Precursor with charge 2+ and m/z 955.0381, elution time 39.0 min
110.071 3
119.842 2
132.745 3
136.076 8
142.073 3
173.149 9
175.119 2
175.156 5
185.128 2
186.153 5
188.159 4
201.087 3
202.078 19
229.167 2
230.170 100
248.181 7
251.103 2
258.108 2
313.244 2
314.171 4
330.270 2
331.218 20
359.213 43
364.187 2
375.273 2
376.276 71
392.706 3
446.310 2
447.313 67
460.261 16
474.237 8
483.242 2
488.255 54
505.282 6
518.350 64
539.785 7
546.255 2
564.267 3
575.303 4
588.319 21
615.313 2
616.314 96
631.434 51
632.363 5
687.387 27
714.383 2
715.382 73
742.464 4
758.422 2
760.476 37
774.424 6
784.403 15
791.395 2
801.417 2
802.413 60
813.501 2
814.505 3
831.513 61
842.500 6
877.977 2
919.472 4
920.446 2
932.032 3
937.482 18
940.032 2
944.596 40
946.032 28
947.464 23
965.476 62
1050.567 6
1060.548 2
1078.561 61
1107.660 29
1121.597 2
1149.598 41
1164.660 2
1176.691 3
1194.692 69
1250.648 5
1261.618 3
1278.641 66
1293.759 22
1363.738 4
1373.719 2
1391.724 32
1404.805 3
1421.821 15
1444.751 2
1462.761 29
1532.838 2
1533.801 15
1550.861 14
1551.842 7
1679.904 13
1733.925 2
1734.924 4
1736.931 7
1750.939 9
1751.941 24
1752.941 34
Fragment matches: 376.276 y1, 447.313 y2, 518.350 y3, 631.434 y4, 760.476 y5, 831.513 y6, 944.596 y7, 1107.660 y8, 1194.692 y9, 1293.759 y10, 1421.821 y11, 1550.861 y12, 359.213 b1, 488.255 b2, 616.314 b3, 715.382 b4, 802.413 b5, 965.476 b6, 1078.561 b7, 1149.598 b8, 1278.641 b9, 1391.724 b10, 1462.761 b11, 1533.801 b12, 742.464 y5-H2O, 813.501 y6-H2O, 1176.691 y9-H2O, 1404.805 y11-NH3, 1532.838 y12-H2O, 784.403 b5-H2O, 947.464 b6-H2O, 1060.548 b7-H2O, 1261.618 b9-NH3, 1373.719 b10-H2O, 1444.751 b11-H2O, 331.218 a1, 460.261 a2, 588.319 a3, 687.387 a4, 774.424 a5, 937.482 a6, 1050.567 a7, 1121.597 a8, 1250.648 a9, 1363.738 a10, 946.032 parent-H2O^2+, 185.128 internal-LA, 201.087 internal-AE, 251.103 internal-SY, 258.108 internal-EQ, 314.171 internal-LAE, 364.187 internal-SYL, 136.076 imm Y, 230.170 tag ion
First choice: [TMT6plex]-EEQVSYLAELAAK[TMT6plex] 99%
Modifications: a TMT 6/10/11-plex tag on the N-terminus and a TMT 6/10/11-plex tag on K13 | Bond coverage: 12 of 12 | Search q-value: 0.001 | Measured neutral mass: 1908.062 Da

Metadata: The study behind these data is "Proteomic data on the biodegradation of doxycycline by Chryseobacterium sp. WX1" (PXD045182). Origin (species): Chryseobacterium sp. P567. Experimental condition: strain: WX1; material: cells; time: 24 h; medium: doxycycline degradation medium. Digest: trypsin. Instrument = Orbitrap Exploris 480; fragmentation = HCD.